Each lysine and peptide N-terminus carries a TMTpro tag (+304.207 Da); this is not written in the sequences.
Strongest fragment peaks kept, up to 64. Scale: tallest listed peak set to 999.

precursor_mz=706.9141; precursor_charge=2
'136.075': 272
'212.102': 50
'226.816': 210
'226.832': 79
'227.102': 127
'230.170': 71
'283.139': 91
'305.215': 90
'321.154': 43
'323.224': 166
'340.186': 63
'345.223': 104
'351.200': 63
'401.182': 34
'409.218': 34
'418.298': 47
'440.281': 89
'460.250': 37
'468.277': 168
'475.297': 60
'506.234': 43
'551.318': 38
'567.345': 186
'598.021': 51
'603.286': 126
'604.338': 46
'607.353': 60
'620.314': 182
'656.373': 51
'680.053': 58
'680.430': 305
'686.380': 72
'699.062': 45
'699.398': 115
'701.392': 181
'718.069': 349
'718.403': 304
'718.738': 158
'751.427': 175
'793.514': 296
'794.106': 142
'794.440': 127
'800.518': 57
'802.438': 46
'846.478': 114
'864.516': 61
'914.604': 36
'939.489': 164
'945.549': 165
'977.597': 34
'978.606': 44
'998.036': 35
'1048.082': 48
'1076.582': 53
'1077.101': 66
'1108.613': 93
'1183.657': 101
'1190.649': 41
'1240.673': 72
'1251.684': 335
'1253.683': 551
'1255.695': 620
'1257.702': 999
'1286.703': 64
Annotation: 409.218 y3+ +AYR; 620.314 y5+ +PN; 846.478 y7+ +LL; 945.549 y8+ +V; 468.277 b1+ +Y; 567.345 b2+ +V; 680.430 b3+ +L; 793.514 b4+ +L; 321.154 y2-NH3+; 506.234 y4-NH3+; 603.286 y5-NH3+; 440.281 a1+; 283.139 internal-PNA; 136.075 imm Y; 305.215 cleaved tag
Best hit: YVLLPNAYR 0.99
Formula: C61[13C]7H106N14[15N]2O16
Calculated mass: 1411.8148 Da
Precursor error: -0.8 ppm

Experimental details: Protease used: trypsin. Run on Orbitrap Fusion Lumos.